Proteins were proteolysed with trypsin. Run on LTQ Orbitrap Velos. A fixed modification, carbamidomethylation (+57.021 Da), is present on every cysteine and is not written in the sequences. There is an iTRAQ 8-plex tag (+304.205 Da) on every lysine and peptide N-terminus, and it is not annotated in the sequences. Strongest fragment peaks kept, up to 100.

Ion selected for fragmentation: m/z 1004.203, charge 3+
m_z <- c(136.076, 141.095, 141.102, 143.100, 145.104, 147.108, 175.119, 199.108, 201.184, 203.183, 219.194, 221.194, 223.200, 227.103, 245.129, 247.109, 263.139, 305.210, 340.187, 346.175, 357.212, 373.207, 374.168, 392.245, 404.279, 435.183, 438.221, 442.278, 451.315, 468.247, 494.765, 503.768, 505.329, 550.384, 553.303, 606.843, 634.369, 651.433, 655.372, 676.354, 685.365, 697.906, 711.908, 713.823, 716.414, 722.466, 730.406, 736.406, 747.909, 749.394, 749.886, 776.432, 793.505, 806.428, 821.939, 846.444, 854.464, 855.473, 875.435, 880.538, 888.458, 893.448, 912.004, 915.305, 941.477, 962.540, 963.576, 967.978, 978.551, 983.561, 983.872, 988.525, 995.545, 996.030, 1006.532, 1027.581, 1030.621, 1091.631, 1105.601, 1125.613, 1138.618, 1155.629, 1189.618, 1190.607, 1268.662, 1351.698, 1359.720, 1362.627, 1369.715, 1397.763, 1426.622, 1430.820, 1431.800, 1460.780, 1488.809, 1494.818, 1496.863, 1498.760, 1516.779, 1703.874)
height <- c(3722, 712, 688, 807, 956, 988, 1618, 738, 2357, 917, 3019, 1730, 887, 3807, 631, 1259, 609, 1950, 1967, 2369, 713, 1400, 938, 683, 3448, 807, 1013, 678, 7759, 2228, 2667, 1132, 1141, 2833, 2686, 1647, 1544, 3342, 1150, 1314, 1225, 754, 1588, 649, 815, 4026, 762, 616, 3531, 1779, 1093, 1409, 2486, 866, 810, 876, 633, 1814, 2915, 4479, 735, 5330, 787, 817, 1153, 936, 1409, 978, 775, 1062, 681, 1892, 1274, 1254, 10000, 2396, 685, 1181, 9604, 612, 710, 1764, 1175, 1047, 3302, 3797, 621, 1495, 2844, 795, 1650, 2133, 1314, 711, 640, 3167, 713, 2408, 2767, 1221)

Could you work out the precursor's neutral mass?
Computed: 3009.587 Da. Method: (m/z − 1.00728) × 3.

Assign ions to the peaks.
451.315 → y1 +K
550.384 → y2 +V
651.433 → y3 +T
722.466 → y4 +A
793.505 → y5 +A
880.538 → y6 +S
1027.581 → y7 +M[Oxidation]
1155.629 → y8 +Q
1397.763 → y10 +EL
1494.818 → y11 +P
747.909 → y11²⁺
404.279 → b1 +V
505.329 → b2 +T
634.369 → b3 +E
749.394 → b4 +D
893.448 → b6 +GS
1006.532 → b7 +I
1105.601 → b8 +V
1268.662 → b9 +Y
1369.715 → b10 +T
1516.779 → b11 +F
963.576 → y7-CH4SO
1091.631 → y8-CH4SO
1430.820 → y11-CH4SO
875.435 → b6-H2O
988.525 → b7-H2O
1351.698 → b10-H2O
1498.760 → b11-H2O
199.108 → internal PE-CO
227.103 → internal PE
245.129 → internal FP
263.139 → internal VY
340.187 → internal PEL
346.175 → internal TFP
357.212 → internal GSIV
374.168 → internal FPE
468.247 → internal PELQ
136.076 → imm. Y
305.210 → intact tag

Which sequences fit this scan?
VTEDGSIVYTFPELQM[Oxidation]SAATVK, probability 99%

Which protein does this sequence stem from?
Uncharacterized protein (PHATRDRAFT_11883, B7FWZ2), residues 256 to 277.

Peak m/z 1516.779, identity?
The m/z 1516.779 peak is b11, meaning the first 11 residues (VTEDGSIVYTF), charge 1+.

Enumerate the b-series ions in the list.
b1, b2, b3, b4, b6, b7, b8, b9, b10 and b11.